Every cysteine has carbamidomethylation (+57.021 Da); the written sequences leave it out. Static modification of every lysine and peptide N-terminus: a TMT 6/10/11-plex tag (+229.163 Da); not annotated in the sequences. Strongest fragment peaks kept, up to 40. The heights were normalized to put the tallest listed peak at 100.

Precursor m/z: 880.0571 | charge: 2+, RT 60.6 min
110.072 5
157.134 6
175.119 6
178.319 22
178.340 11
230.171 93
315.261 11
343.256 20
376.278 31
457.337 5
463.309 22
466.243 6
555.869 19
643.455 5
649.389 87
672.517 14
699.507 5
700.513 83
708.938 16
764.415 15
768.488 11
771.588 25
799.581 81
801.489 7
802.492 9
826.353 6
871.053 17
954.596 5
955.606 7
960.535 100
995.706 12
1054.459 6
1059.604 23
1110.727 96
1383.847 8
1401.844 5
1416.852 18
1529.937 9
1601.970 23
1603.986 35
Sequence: IKVPVDWSK (99%)
Modifications: only the fixed ones
Formula: C75[13C]12H142N15[15N]3O19
Theoretical neutral mass: 1758.1012 Da
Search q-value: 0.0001
Assignments: 376.28 = y1, 463.31 = y2, 649.39 = y3, 764.42 = y4, 960.54 = y6, 1059.60 = y7, 1416.85 = y8, 708.94 = y8++, 343.26 = b1, 700.51 = b2, 799.58 = b3, 995.71 = b5, 1110.73 = b6, 555.87 = b6++, 1383.85 = b8, 315.26 = a1, 672.52 = a2, 771.59 = a3, 871.05 = parent-H2O++, 457.34 = internal KV, 230.17 = intact tag

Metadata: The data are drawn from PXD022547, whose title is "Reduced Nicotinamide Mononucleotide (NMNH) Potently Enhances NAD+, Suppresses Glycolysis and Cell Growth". Sample: Homo sapiens. The sample: material: cultured cells. Digest: trypsin. Note that the data were acquired on Orbitrap Fusion Lumos with HCD fragmentation.